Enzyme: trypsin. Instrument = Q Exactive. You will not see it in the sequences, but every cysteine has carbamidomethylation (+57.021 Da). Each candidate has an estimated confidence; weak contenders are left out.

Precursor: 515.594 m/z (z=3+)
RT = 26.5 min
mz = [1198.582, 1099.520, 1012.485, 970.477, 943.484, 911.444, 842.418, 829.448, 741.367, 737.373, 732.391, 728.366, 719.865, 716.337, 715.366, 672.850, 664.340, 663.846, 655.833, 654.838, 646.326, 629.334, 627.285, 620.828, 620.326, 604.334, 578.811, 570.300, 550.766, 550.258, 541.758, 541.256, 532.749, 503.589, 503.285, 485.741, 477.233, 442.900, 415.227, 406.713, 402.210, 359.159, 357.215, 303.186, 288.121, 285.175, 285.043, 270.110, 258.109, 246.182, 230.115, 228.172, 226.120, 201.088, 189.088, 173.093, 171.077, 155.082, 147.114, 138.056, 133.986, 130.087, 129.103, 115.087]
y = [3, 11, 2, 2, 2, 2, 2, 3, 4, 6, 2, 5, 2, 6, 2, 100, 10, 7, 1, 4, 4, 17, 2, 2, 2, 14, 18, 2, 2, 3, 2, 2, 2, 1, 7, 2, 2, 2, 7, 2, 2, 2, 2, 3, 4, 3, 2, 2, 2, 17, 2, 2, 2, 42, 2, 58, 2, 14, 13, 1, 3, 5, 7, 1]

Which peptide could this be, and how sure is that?
AESTGRNPQTGAEVK
Confidence: confident

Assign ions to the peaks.
y13^2+ 672.850
a2 173.093
b2 201.088
y11^2+ 578.811
y12^2+ 629.334
y2 246.182
y6 604.334
y1 147.114
b11 1099.520
y13-NH3^2+ 664.340
y13-H2O^2+ 663.846
y5 503.285
y1-H2O 129.103
y8^2+ 415.227
y14^2+ 737.373
b7 716.337
y14-H2O^2+ 728.366
y1-NH3 130.087
b3 288.121
y8 829.448
b11^2+ 550.258
internal-TGAE 359.159
y11-NH3^2+ 570.300
y8-NH3^2+ 406.713
y9 943.484
internal-STGR 402.210
internal-ST 189.088
internal-GAE 258.109
b11-H2O^2+ isotope 541.758
y12-H2O^2+ isotope 620.828
y7-NH3 715.366
internal-PQ 226.120
y12-H2O^2+ 620.326
y7 732.391
internal-ST-H2O 171.077
internal-QT 230.115
b11-H2O^2+ 541.256
y2-H2O 228.172
b3-H2O 270.110
y3-H2O 357.215

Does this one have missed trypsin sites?
Yes: after R6 (1 in all).

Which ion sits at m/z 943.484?
m/z 943.484 is identified as y9, representing the last 9 residues (NPQTGAEVK), charge 1+.

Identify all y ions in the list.
y1, y2, y5, y6, y7, y8, y9, y11, y12, y13 and y14.